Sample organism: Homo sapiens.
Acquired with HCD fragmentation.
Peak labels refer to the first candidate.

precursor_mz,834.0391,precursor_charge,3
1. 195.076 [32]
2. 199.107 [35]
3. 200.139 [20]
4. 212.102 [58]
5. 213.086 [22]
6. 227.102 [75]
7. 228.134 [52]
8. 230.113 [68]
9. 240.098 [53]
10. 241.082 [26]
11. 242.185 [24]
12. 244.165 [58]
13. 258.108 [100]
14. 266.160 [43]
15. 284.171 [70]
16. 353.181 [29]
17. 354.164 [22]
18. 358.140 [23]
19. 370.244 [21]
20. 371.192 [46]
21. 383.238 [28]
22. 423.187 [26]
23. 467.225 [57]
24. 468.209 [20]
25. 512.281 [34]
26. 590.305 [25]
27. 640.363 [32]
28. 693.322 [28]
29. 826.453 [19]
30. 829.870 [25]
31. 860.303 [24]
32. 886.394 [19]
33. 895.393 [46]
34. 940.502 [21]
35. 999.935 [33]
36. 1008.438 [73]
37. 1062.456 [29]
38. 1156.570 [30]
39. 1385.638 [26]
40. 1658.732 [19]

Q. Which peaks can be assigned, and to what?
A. y2+ = 284.171, y3+ = 383.238, y4+ = 512.281, y6+ = 826.453, y7+ = 940.502, y9+ = 1156.570, y11+ = 1385.638, y11++ = 693.322, y14+ = 1658.732, y14++ = 829.870, y15++ = 895.393, y17++ = 1008.438, b2+ = 258.108, b3+ = 371.192, y2-H2O+ = 266.160, y15-H2O++ = 886.394, b2-H2O+ = 240.098, b2-NH3+ = 241.082, b3-H2O+ = 353.181, b3-NH3+ = 354.164, b4-H2O+ = 467.225, b4-NH3+ = 468.209, a2+ = 230.113, internal-PE-CO = 199.107, internal-LN-CO = 200.139, internal-NP = 212.102, internal-PE = 227.102, internal-LN = 228.134, internal-PEM = 358.140

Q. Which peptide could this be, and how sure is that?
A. QELNPEMGTDNDSENWKEVHK
Confidence: very strong
Alternative assignments: none

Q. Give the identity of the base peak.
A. m/z: 258.108 | Ion: b2+ | Description: the first 2 residues (QE), charge 1+

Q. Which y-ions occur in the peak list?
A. y2, y3, y4, y6, y7, y9, y11, y14, y15 and y17.